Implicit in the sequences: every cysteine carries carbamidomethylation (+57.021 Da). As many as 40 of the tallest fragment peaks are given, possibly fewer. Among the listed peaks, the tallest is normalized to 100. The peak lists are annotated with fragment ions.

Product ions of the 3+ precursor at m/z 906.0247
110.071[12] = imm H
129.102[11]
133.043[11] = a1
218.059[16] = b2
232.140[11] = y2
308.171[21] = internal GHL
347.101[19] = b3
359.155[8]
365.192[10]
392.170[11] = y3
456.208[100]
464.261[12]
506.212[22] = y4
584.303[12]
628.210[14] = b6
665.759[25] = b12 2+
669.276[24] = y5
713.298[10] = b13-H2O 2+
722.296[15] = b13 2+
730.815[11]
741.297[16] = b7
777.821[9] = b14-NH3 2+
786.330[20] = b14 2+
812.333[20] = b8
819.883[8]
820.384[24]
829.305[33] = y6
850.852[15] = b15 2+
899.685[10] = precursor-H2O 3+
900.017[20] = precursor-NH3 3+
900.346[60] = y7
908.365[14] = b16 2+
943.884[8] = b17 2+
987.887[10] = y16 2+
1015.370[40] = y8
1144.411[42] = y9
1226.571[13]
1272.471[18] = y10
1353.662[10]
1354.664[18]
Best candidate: CGESGHLAKDCDLQEDACYNCGR via the M+1 peak, probability 0.90
Mods: only the fixed ones
Chemical formula: C105H163N35O42S4
Explained intensity: 70%
Bonds covered: 15 of 22
Organism: Homo sapiens
Measured neutral mass: 2715.052 Da (M+1 peak)
Residues the ladder does not order: C1-G2, S4-H6, K9-D12, G22-R23

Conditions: organism=Homo sapiens. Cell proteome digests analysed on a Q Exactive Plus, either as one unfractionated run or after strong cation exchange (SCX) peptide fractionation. Recorded for this sample: method: strong cation exchange fractionation; extract: strong cation exchange peptide fraction; fraction: SCX fraction 4. Protein cleavage by trypsin. For these spectra the fragmentation method was HCD.